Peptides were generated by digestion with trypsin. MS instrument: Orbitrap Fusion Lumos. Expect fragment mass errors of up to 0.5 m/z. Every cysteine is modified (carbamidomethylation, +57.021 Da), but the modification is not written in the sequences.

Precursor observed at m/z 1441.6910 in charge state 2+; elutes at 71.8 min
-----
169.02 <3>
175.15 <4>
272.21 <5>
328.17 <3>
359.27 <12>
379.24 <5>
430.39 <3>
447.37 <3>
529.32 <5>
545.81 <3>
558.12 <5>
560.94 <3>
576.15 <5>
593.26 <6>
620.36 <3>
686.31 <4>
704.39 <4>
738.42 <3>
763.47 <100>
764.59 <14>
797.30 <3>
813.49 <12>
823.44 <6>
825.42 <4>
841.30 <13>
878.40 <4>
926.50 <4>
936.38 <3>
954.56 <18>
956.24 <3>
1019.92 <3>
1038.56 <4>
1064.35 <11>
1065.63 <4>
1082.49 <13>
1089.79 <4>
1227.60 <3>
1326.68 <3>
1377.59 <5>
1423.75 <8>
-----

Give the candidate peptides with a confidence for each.
  TPFTEQHLQPFETVYGEDPHGLSPR - confident, 99%

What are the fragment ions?
763.47 is y7; 954.56 is b8; 764.59 is y7 iso1; 841.30 is b7; 1082.49 is b9; 813.49 is a7; 359.27 is y3; 1064.35 is y10 or b9-H2O; 823.44 is b7-H2O; 576.15 is b5; 558.12 is b5-H2O; 272.21 is y2; 529.32 is y5; 878.40 is y8; 926.50 is a8; 1065.63 is b9-NH3; 704.39 is b6; 686.31 is b6-H2O; 175.15 is y1; 1227.60 is y11; 328.17 is b3-H2O; 936.38 is b8-H2O; 447.37 is b4

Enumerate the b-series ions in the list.
b4, b5, b6, b7, b8 and b9.

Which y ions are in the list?
y1, y2, y3, y5, y7, y8 and y11.